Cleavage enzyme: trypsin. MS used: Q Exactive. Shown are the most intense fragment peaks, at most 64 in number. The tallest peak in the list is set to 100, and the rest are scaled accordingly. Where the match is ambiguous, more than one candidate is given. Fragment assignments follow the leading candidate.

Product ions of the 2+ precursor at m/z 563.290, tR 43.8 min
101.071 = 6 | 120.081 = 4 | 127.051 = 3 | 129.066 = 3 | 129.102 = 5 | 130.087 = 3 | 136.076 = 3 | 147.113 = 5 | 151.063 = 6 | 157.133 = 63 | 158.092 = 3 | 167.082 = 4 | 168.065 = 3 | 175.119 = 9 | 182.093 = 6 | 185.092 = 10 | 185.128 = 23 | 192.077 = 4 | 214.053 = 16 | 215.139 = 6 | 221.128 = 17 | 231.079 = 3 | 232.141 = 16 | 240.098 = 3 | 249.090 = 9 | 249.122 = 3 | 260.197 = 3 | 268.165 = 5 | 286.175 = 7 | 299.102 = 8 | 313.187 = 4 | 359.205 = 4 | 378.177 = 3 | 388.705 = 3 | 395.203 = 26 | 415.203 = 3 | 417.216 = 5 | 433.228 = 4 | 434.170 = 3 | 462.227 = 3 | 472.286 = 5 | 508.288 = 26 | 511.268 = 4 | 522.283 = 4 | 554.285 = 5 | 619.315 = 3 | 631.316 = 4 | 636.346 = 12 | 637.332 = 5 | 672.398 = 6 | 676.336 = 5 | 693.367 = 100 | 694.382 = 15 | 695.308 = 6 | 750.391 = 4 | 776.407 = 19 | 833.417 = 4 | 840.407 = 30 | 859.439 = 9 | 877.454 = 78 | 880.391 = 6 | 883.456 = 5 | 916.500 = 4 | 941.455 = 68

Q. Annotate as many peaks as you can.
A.
101.071,immonium Q
136.076,immonium Y
157.133,a2
158.092,y1-NH3
175.119,y1
185.128,b2
215.139,int IT
231.079,int TM[+15.9949]-H2O
232.141,y2
249.090,int TM[+15.9949]
268.165,b3-H2O
286.175,b3
378.177,y3-NH3
395.203,y3
415.203,b4-H2O
434.170,int TM[+15.9949]GQ
462.227,y8-H2O++
508.288,y4
554.285,parent-H2O++
619.315,y5-NH3
636.346,y5
676.336,y6-NH3
693.367,y6
776.407,y7-CH4SO
840.407,y7
877.454,y8-CH4SO
941.455,y8

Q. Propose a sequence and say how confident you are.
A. AITM[+15.9949]GQLYGR
Match probability: 0.99
Runners-up: none close

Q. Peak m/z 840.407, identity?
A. The ion at m/z 840.407 is y7, corresponding to the last 7 residues (MGQLYGR), charge 1+.